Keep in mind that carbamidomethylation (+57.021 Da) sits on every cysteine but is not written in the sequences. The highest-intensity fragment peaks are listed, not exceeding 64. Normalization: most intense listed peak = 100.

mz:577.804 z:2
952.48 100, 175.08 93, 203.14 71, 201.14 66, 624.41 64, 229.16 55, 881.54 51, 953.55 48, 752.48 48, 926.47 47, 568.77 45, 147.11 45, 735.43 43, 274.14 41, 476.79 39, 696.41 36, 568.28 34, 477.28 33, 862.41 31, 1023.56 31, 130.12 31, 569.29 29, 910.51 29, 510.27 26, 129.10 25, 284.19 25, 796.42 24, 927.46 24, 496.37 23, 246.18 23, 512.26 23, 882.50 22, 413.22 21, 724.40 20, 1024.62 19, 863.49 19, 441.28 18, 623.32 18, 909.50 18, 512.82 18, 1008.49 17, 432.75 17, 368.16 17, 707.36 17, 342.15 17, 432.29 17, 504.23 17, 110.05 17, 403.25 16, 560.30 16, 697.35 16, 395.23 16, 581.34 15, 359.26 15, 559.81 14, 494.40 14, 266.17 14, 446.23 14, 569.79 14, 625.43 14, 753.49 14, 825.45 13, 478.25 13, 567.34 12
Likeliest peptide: MAAEQGAHIVK (prob. 0.99)
Molecular formula: C49H83N15O15S; Monoisotopic mass: 1153.5914 Da; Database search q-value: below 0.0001; Protein match: Fructose-bisphosphate aldolase (Nmar_1078, A9A4J6); Position in protein: 163-173; Species: Nitrosopumilus maritimus; Stretches of unproven order: none
Ions assigned: 952.48 is y9 | 175.08 is a2 | 203.14 is b2 | 624.41 is y6 | 881.54 is y8 | 953.55 is y9 iso1 | 752.48 is y7 | 568.77 is precursor-H2O(2+) | 147.11 is y1 | 274.14 is b3 | 476.79 is y9(2+) | 1023.56 is y10 | 130.12 is y1-NH3 | 129.10 is y1-H2O | 284.19 is y5(2+) | 796.42 is b8 | 496.37 is y4 | 246.18 is y2 or a3 | 512.26 is y10(2+) | 882.50 is y8 iso1 | 1024.62 is y10 iso1 | 441.28 is y8(2+) | 909.50 is b9 | 1008.49 is b10 | 110.05 is H immonium | 403.25 is b4 | 560.30 is a6 | 359.26 is y3 | 625.43 is y6 iso1 | 753.49 is y7 iso1 | 567.34 is y5

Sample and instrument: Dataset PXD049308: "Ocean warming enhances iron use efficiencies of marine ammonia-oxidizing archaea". Biological source: Nitrosopumilus maritimus SCM1. Recorded for this sample: strain: SCM1; material: whole cells; medium: trace metal clean medium with 1 mM ammonia. Enzyme used for proteolysis: trypsin. The instrument used was Orbitrap Fusion. The fragment scans are low resolution (about ±0.5 m/z).